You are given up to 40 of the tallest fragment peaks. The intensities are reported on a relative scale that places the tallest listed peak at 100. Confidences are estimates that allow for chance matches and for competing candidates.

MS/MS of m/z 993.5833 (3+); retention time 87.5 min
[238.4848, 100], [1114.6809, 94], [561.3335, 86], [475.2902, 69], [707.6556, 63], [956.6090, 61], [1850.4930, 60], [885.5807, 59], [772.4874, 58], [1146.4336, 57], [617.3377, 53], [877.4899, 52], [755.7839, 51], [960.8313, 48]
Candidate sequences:
#1 LALRNPDKNVVFSPLSISAALAILSLGAK (confidence 60%)
Fragment assignments:
[238.4848, 100] <?>, [1114.6809, 94] <y12>, [561.3335, 86] <b10^2>, [475.2902, 69] <y5>, [707.6556, 63] <?>, [956.6090, 61] <y10>, [1850.4930, 60] <?>, [885.5807, 59] <y9>, [772.4874, 58] <y8>, [1146.4336, 57] <?>, [617.3377, 53] <?>, [877.4899, 52] <?>, [755.7839, 51] <?>, [960.8313, 48] <?>

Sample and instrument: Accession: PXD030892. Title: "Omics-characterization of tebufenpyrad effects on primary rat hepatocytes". Sample from Rattus norvegicus. The study examines how the pesticide and mitochondrial complex I inhibitor tebufenpyrad affects liver cells using proteomics. Primary rat hepatocytes were exposed for 24 hours to tebufenpyrad or a DMSO solvent control in triplicate, and both cell lysates and culture media (secretome) were analysed. Experimental condition: treatment: vehicle (DMSO); dose: 0 µM (1% DMSO); time: 24 h. The peptides come from proteins digested with trypsin. These spectra were measured on Q Exactive.